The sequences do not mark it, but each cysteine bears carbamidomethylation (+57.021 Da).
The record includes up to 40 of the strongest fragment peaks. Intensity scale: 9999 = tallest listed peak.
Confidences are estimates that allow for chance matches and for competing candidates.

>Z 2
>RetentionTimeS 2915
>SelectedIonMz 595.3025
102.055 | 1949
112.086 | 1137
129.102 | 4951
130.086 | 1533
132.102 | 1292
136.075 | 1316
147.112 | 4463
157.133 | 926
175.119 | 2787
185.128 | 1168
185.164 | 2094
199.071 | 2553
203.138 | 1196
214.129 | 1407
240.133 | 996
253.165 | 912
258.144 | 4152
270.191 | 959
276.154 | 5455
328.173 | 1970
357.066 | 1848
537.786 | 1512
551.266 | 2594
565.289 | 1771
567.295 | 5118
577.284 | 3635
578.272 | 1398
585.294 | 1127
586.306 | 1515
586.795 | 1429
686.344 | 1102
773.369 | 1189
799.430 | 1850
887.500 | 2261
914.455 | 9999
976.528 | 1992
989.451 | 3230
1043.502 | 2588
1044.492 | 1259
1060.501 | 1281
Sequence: DRLAETLDEK [90%]
Elemental formula: C49H84N14O20
Precursor mass error: -6.9 ppm
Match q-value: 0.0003
Assignments: 147.112 -> y1 +K | 276.154 -> y2 +E | 537.786 -> y9²⁺ | 585.294 -> b5 | 686.344 -> b6 +T | 799.430 -> b7 +L | 914.455 -> b8 +D | 1043.502 -> b9 +E | 129.102 -> y1-H2O | 130.086 -> y1-NH3 | 258.144 -> y2-H2O | 586.306 -> parent-H2O²⁺ | 586.795 -> parent-NH3²⁺ | 157.133 -> int. LA-CO | 185.128 -> int. LA | 270.191 -> int. RL | 102.055 -> immonium E | 112.086 -> immonium R-NH3

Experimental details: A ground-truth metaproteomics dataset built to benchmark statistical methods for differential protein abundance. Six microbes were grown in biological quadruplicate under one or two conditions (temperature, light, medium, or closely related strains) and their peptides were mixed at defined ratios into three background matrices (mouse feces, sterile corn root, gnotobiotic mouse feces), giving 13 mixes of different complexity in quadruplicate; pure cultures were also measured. Protease for the digest: trypsin. Instrument: Orbitrap Exploris 480; fragmentation: HCD.